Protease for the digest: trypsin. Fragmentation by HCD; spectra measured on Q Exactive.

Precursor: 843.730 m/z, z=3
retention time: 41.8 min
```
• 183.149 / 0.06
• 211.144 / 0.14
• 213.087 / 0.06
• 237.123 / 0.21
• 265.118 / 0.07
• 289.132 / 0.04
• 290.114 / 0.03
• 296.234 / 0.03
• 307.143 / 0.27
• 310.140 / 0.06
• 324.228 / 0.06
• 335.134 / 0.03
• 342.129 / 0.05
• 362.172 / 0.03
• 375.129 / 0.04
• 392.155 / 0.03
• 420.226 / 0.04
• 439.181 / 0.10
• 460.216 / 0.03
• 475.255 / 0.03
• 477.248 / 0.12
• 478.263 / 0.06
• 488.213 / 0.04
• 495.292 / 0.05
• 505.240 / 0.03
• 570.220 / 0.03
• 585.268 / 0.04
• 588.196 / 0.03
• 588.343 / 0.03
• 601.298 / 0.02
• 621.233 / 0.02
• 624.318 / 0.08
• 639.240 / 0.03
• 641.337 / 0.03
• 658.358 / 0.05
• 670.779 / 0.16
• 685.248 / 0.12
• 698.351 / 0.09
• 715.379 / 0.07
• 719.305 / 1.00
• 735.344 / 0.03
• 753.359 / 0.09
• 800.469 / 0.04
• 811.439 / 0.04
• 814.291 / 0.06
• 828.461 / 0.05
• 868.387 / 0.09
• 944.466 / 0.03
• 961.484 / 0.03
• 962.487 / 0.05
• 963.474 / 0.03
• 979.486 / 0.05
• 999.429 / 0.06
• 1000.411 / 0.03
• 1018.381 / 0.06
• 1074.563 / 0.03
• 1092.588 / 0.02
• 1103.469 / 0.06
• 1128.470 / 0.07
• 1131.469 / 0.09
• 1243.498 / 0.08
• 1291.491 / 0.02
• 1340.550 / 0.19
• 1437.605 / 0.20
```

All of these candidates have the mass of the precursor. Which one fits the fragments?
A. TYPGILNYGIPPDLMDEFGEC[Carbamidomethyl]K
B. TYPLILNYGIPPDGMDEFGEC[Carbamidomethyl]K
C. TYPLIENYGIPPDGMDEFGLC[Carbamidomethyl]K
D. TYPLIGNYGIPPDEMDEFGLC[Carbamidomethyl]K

The answer is D.

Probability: 99%
Peak annotations: internal-PL-CO (183.15), internal-PL (211.14), internal-PD (213.09), a(2) (237.12), b(2) (265.12), y(2)-H2O (289.13), y(2)-NH3 (290.11), y(2) (307.14), internal-PPD (310.14), internal-PLI (324.23), internal-GNY (335.13), internal-PDE (342.13), b(3) (362.17), internal-GNYG (392.16), y(3) (420.23), internal-PPDE (439.18), b(4) (475.26), y(4) (477.25), internal-PLIGN (495.29), internal-PPDEM (570.22), internal-PDEMD (588.20), b(5) (588.34), y(5) (624.32), internal-PLIGNY (658.36), y(11)++ (670.78), internal-PPDEMD (685.25), y(12)++ (719.31), y(6)-H2O (735.34), y(6) (753.36), y(7) (868.39), b(9)-H2O (961.48), b(9) (979.49), y(8) (999.43), b(10)-H2O (1074.56), y(9) (1128.47), y(10) (1243.50), y(11) (1340.55), y(12) (1437.61)